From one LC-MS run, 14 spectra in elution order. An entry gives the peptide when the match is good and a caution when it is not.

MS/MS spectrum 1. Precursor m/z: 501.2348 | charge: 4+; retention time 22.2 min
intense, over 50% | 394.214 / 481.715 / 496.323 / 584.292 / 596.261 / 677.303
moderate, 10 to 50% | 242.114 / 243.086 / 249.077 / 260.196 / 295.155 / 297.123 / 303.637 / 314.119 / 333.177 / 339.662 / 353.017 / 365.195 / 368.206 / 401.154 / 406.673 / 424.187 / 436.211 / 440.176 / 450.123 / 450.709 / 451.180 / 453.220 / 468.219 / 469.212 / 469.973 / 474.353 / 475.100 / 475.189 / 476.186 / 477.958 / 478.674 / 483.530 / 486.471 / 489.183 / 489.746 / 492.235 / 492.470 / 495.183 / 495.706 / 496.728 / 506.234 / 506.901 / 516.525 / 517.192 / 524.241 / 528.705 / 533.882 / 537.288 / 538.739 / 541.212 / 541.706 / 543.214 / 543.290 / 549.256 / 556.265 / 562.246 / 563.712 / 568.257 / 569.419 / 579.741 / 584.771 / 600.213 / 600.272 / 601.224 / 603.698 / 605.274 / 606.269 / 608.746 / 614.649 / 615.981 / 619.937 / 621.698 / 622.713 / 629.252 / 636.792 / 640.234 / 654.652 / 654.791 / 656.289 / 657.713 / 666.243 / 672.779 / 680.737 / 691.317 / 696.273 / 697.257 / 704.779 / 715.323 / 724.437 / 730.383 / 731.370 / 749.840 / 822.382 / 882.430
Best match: not identified

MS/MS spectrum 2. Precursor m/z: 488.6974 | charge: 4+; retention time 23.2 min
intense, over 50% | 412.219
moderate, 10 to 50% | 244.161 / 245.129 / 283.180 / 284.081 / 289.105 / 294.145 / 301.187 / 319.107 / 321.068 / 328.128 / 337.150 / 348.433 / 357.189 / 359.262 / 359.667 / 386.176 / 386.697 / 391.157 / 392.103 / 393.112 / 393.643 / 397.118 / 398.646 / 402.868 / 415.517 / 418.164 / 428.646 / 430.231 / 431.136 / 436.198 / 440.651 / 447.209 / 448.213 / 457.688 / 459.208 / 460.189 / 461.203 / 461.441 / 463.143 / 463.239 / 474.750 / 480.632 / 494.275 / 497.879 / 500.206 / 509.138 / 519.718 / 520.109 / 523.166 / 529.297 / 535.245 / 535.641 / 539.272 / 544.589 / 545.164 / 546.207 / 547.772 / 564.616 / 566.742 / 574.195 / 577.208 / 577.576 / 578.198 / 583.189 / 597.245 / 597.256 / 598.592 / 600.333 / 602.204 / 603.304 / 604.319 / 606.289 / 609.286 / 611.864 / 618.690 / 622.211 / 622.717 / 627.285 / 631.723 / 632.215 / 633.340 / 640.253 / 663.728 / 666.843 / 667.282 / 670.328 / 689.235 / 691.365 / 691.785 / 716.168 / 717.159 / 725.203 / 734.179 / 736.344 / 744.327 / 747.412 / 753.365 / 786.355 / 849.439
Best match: C[+57.0215]C[+57.0215]AADDKEAC[+57.0215]FAVEGPK with an aluminium ion in place of three protons (+23.958 Da) (unlocalised)
Reliability: 90%
Protein match: Albumin (ALB, P02769)
Labelled peaks: y_3 +GPK 301.187, y_4 +E 430.231, y_5 +V 529.297, y_6 +A 600.333, y_7 +F 747.412, b_2 +C[+57.0215]C[+57.0215] 321.068, b_3 +A 392.103, b_4 +A 463.143, b_6 +D[+23.9581]D 717.159, b_9^2 +KEA 523.166, y_4-18 412.219

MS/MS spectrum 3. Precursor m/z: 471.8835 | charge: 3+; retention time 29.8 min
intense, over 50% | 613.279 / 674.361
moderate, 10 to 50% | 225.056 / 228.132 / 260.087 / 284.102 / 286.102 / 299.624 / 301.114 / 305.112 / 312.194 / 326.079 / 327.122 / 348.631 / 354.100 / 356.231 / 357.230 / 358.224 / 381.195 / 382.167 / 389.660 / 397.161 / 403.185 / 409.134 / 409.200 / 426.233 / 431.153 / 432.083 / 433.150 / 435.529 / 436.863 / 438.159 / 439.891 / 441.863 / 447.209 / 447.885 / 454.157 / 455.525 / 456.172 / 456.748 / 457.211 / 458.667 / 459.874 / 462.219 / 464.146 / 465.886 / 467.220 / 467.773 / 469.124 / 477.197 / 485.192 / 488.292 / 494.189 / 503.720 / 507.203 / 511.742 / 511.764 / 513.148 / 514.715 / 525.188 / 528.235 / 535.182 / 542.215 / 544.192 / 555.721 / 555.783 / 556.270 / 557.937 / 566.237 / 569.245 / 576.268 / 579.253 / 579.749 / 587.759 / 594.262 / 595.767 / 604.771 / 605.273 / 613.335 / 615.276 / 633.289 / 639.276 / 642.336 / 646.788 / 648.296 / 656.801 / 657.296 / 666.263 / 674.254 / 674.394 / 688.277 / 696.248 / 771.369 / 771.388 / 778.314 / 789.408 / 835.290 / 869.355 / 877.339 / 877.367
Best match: TSDANINWNNLK plus an aluminium ion in place of three protons (+23.958 Da), site not determined
Reliability: 40%
Labelled peaks: y_4 488.292, y_5 +W 674.361, y_10^2 613.279, y_11^2 +S 656.801, b_5 513.148, y_3-18 356.231, y_6-17 771.369, y_10-17^2 604.771, y_11-17^2 648.296, precursor-18^3 465.886

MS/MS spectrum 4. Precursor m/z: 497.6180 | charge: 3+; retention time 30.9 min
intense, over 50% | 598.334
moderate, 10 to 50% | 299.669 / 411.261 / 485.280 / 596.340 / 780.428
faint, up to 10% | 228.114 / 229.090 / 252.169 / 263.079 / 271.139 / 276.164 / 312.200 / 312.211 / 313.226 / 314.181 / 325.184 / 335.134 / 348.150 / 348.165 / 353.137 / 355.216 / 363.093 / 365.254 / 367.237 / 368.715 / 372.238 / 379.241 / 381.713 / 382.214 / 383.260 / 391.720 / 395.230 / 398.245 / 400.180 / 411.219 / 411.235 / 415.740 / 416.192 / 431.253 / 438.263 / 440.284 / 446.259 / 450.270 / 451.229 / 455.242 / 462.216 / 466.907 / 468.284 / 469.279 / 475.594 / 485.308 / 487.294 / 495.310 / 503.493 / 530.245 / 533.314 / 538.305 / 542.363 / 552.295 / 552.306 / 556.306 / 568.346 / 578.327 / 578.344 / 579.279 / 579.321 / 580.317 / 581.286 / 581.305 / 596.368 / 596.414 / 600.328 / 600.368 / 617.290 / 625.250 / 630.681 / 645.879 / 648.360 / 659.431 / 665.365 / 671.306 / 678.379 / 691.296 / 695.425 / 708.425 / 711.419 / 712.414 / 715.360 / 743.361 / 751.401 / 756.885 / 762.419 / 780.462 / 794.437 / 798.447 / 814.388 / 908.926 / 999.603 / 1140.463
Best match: TPIVGQPSIP[+15.9949]GGPVR
Reliability: 75%
Labelled peaks: y_5 485.280, y_6 +P[+15.9949] 598.334, y_6^2 299.669, y_7 +I 711.419, y_8 +S 798.447, b_4 411.261, b_5 +G 468.284, b_6 +Q 596.340, b_8 +PS 780.428, y_4-17 411.235, y_6-17 581.305, b_5-18 450.270, b_6-18 578.327, b_6-17 579.321, b_8-18 762.419, a_6 568.346, int. PIVG 367.237

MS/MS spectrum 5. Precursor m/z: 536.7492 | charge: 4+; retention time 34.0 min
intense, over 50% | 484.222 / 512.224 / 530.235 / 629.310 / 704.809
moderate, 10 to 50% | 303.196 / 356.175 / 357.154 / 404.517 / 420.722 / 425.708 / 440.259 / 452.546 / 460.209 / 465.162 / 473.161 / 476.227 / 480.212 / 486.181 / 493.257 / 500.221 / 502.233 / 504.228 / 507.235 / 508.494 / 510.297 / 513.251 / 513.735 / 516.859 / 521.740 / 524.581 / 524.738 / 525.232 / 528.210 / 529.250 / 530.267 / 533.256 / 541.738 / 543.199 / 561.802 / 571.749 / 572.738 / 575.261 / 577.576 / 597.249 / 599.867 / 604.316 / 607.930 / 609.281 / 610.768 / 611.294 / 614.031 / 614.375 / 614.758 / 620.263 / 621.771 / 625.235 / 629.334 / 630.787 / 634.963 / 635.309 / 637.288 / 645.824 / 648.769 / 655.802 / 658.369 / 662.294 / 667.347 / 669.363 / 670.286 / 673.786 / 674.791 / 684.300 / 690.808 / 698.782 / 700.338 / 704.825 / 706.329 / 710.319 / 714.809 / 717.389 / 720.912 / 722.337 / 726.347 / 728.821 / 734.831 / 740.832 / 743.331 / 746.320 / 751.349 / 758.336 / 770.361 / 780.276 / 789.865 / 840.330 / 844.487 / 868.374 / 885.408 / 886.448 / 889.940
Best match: HTFSGVASVESSSGEAFHVGK and an aluminium ion in place of three protons (+23.958 Da), position not fixed by the fragments
Reliability: 40%
Labelled peaks: y_4 440.259, y_6 +AF 658.369, y_8 +GE[+23.9581] 868.374, y_10^2 +SS 521.740, y_15^2 758.336, b_5 530.235, b_6 +V 629.310, b_7 +A 700.338, b_9 +SV 886.448, y_13-18^2 670.286, b_5-18 512.224, b_6-18 611.294

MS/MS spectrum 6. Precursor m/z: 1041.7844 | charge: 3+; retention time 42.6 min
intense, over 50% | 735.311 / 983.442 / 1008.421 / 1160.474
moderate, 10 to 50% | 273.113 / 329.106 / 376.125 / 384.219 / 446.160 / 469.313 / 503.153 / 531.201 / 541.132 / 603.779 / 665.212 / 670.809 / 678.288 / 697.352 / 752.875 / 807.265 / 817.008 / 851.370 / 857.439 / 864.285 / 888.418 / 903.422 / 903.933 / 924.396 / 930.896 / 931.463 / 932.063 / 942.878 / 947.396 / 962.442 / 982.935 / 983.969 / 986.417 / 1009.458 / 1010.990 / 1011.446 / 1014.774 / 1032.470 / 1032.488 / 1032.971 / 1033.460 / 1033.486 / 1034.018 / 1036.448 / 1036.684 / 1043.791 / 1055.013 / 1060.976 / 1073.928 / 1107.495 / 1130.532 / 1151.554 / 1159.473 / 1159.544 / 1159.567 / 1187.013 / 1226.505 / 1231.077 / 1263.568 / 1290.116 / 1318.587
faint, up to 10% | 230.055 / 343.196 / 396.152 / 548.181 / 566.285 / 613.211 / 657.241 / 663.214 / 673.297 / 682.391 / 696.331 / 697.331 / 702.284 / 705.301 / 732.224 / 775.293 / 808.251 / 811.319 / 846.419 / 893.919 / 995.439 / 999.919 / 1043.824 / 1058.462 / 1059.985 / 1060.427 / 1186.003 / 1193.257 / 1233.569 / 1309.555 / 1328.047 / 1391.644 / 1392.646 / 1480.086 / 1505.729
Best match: DSC[+57.0215]QGDSGGPVVC[+57.0215]N[+0.9840]GQLQGVVSWGDGC[+57.0215]AQK
Reliability: 75%
Runners-up: DSC[+57.0215]QGDSGGPVVC[+57.0215]NGQ[+0.9840]LQGVVSWGDGC[+57.0215]AQK 5%
The fragments leave the site open.
Protein match: Serine protease 1 (PRSS1, P07477)
Labelled peaks for the leading candidate: y_6 678.288, y_7 +G 735.311, y_9 +SW 1008.421, y_10 +V 1107.495, y_11^2 +V 603.779, y_12 +G 1263.568, y_13 +Q 1391.644, y_13^2 696.331, y_14^2 +L 752.875, y_18^2 982.935, y_19^2 +V 1032.470, y_21^2 +PV 1130.532, y_24^2 +SGG 1231.077, b_5 548.181, b_6 +D 663.214, b_8 +SG 807.265, b_9 +G 864.285, b_12 +PVV 1159.473, y_17-18^2 893.919, b_7-18 732.224, y_18^2+i 983.442, y_19^2+i 1032.971, b_12+i 1160.474, y_13+i 1392.646

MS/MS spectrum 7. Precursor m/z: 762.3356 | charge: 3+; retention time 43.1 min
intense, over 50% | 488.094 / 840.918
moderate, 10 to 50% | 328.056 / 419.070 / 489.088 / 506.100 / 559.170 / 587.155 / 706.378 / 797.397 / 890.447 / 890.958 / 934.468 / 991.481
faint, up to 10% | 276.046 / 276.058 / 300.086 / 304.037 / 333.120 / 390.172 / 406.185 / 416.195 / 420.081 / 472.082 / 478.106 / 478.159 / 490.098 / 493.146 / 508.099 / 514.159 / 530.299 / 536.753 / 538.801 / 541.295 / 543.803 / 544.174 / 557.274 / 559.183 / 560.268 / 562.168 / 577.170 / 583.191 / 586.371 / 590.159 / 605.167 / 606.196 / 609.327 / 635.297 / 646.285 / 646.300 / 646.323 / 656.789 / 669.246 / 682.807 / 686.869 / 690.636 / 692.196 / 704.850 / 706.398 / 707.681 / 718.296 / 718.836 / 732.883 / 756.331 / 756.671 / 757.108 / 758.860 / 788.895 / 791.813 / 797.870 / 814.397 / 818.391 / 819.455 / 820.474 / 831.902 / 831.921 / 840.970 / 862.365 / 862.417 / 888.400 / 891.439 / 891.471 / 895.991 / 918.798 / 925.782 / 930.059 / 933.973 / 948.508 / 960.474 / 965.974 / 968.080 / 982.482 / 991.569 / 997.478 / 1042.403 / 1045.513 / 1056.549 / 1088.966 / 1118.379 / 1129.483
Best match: C[+39.9949]C[+57.0215]DSVSEDC[+57.0215]IKELPEYAVK
Reliability: 90%
Bond coverage: 11 of 18
Protein match: Vitamin D-binding protein (GC, Q3MHN5)
Labelled peaks: y_5 609.327, y_6 +P 706.378, y_7 +L 819.455, y_8 +E 948.508, y_9^2 +K 538.801, y_12^2 +DC[+57.0215]I 732.883, y_13^2 +E 797.397, y_14^2 +S 840.918, y_15^2 +V 890.447, y_16^2 +S 933.973, y_17^2 +D 991.481, b_2 +C[+39.9949]C[+57.0215] 304.037, b_3 +D 419.070, b_4 +S 506.100, b_5 +V 605.167, b_6 +S 692.196, b_11^2 669.246, y_9-17^2 530.299, y_13-17^2 788.895, y_14-18^2 831.902, y_17-18^2 982.482, b_4-18 488.094, b_5-18 587.155, a_2 276.046, a_4 478.106, precursor-18^3 756.331, int. PEYAV 560.268, precursor-18^3+i 756.671, y_16^2+i 934.468

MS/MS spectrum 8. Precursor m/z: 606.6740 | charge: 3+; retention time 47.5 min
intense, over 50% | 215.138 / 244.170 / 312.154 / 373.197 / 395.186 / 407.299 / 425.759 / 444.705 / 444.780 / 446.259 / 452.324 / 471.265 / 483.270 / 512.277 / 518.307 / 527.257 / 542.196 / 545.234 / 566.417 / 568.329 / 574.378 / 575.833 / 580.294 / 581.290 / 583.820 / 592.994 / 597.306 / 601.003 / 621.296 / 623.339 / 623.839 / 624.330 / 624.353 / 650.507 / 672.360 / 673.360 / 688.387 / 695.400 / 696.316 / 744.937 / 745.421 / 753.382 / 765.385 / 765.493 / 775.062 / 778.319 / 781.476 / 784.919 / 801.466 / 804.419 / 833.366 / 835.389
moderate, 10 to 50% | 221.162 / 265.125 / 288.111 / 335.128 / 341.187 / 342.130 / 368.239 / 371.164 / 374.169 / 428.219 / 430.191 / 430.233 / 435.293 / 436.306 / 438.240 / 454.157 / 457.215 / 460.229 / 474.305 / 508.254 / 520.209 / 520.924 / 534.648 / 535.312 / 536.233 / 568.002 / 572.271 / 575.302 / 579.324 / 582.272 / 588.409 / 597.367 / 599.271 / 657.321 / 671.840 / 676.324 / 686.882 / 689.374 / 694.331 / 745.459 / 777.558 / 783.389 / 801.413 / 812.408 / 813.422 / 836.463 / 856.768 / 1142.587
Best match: unknown

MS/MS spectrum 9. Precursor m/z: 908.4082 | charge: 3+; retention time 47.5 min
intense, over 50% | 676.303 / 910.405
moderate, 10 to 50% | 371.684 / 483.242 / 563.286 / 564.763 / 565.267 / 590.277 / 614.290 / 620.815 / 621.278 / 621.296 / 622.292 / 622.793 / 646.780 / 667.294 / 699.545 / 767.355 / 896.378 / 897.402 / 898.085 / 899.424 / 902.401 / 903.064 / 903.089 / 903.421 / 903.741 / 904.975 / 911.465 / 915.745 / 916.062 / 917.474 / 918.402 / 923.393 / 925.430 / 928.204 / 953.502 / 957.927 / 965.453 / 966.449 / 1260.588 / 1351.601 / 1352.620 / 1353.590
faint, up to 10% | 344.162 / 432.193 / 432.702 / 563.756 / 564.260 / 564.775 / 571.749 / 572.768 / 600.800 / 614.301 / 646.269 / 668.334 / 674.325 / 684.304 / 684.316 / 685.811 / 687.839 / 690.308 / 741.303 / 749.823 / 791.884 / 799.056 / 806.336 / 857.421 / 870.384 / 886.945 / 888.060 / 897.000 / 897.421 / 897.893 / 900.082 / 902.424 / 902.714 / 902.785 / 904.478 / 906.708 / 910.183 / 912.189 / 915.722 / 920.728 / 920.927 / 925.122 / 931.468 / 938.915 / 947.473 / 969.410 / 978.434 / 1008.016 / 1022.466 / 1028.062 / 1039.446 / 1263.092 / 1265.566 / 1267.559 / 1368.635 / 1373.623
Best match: no peptide assigned

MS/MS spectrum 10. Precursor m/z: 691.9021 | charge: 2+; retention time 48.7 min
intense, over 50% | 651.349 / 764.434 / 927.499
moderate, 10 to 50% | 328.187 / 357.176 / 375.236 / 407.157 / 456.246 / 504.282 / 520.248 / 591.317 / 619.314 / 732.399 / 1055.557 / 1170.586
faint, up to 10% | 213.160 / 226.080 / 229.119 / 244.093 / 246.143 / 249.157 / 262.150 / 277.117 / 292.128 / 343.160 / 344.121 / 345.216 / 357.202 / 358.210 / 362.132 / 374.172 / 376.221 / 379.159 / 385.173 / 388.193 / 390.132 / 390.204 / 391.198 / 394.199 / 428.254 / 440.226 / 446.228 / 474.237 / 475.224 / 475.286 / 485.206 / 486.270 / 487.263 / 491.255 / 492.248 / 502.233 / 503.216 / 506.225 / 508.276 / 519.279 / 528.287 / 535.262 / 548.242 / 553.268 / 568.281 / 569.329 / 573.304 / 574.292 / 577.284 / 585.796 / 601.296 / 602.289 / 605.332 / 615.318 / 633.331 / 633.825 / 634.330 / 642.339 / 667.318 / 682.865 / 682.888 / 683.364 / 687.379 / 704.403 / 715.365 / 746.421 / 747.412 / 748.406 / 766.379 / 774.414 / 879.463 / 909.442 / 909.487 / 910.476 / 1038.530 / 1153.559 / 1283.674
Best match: no confident match

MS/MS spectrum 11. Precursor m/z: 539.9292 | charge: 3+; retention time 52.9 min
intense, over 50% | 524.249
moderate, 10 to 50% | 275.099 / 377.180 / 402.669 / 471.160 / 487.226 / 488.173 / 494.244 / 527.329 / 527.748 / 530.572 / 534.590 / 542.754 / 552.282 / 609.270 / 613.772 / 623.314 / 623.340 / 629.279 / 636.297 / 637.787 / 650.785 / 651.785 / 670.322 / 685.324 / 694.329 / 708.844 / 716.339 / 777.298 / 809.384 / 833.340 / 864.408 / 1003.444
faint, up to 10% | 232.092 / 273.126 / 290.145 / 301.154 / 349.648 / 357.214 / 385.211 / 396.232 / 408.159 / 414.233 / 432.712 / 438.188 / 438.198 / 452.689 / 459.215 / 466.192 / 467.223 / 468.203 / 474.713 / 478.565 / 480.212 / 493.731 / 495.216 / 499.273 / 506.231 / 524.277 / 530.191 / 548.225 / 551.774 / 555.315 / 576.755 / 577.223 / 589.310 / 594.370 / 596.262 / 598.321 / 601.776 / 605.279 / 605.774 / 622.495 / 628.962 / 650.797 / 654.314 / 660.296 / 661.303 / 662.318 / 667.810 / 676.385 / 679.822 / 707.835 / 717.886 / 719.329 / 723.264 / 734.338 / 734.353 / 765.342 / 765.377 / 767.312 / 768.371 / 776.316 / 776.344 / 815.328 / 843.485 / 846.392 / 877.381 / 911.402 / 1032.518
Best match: SVLGDVGITEVFSDR, carrying an aluminium ion in place of three protons (+23.958 Da) at an undetermined site
Reliability: 90%
Protein match: Alpha-1-antiproteinase (SERPINA1, P34955)
Labelled peaks: y_2 +DR 290.145, y_3 +S 377.180, y_4 +F 524.249, y_5 +V 623.314, y_13^2 716.339, b_4 357.214, b_8 765.377, y_4-18 506.231, y_6-18 734.353, y_12-18^2 650.785, y_13-17^2 707.835

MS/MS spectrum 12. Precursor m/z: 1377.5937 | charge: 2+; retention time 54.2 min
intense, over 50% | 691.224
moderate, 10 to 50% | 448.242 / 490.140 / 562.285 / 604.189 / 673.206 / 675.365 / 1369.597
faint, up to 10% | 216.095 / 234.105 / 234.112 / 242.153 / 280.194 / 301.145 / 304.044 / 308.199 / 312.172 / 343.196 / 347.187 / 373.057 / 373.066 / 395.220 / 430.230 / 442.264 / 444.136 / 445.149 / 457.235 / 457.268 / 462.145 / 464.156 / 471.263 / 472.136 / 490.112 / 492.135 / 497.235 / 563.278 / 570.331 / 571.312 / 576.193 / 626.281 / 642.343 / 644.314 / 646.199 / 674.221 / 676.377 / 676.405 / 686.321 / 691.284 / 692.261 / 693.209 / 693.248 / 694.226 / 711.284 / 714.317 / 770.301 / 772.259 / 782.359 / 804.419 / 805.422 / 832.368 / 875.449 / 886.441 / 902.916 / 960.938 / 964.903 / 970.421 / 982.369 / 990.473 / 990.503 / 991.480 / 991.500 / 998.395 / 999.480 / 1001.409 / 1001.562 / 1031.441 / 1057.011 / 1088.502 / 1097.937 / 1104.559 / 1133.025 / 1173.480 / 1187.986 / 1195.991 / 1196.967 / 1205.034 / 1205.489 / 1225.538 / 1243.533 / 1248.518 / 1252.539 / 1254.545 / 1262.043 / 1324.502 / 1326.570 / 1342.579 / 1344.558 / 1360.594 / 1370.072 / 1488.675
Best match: C[+39.9949]C[+57.0215]SVNSPPLYC[+57.0215]NSEIDAEINTLQS
Reliability: 90%
Bond coverage: 13 of 23
Protein match: Vitamin D-binding protein (GC, Q3MHN5)
Labelled peaks: y_2 +QS 234.112, y_3 +L 347.187, y_4 +T 448.242, y_5 +N 562.285, y_6 +I 675.365, y_7 +E 804.419, y_8 +A 875.449, y_9 +D 990.473, b_2 +C[+39.9949]C[+57.0215] 304.044, b_4 +SV 490.140, b_5 +N 604.189, b_6 +S 691.224, b_9 +PPL 998.395, y_2-18 216.095, y_4-18 430.230, b_3-18 373.066, b_4-18 472.136, b_6-18 673.206, a_4 462.145, a_5 576.193, a_9 970.421, int. LQ 242.153, int. PPL 308.199, int. TLQ 343.196, int. PPLY 471.263, y_9+i 991.480

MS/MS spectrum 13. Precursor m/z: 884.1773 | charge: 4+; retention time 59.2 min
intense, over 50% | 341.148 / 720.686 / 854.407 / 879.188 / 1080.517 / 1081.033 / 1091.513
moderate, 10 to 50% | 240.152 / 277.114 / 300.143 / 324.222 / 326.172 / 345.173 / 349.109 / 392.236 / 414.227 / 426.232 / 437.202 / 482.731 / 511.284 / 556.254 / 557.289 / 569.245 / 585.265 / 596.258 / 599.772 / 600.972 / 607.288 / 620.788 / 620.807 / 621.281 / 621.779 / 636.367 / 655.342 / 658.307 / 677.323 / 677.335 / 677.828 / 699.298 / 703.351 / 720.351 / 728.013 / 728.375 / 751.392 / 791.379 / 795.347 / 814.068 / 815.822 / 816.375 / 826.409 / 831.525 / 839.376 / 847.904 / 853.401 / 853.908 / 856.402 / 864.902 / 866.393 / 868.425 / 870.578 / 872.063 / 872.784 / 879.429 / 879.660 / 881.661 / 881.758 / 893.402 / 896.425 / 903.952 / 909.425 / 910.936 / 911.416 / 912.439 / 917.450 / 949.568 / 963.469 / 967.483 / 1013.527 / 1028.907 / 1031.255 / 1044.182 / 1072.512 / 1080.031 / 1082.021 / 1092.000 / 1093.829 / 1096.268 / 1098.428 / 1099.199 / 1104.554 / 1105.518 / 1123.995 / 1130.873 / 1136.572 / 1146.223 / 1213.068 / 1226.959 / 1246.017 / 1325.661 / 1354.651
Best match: unidentified

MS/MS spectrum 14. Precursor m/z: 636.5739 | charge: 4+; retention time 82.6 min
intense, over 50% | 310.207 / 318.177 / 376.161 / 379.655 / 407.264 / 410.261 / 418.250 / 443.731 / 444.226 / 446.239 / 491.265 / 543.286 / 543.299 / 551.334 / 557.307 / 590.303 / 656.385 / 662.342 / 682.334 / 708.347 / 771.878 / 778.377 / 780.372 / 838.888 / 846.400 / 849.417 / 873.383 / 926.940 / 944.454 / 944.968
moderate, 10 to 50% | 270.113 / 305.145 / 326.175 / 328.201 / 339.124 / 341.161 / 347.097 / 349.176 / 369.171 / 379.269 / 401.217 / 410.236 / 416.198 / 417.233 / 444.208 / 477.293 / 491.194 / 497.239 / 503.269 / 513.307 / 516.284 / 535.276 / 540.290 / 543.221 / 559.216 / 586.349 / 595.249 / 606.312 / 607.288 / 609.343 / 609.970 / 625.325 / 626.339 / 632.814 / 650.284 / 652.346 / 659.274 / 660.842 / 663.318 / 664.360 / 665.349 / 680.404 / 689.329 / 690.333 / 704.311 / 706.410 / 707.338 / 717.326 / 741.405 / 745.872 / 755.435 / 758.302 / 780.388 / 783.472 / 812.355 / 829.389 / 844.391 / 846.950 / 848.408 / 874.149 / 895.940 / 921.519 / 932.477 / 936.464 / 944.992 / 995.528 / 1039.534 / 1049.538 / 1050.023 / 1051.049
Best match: AQFVPLPVSVSVEFAVAATDC[+57.0215]IAK, carrying an aluminium ion in place of three protons (+23.958 Da) at an undetermined site
Reliability: 40%
Labelled peaks: y_4 491.265, y_6 +TD 707.338, y_7 +A 778.377, y_8 +A 849.417, y_16^2 846.400, y_17^2 +V 895.940, y_18^2 +P 944.454, y_20^2 +PL 1049.538, b_4 446.239, b_5 +P 543.286, b_6 +L 656.385, y_6-18 689.329, y_8-18^2 416.198, b_9-18 921.519

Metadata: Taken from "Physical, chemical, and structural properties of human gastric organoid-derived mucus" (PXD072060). The study covers Homo sapiens and Sus scrofa domesticus. The sample: material: bioengineered gastric mucus (organoid air-liquid interface monolayer); strain: gastric organoid. Digestion protease: trypsin. The experiment used Bruker Daltonics timsTOF series as its mass spectrometer.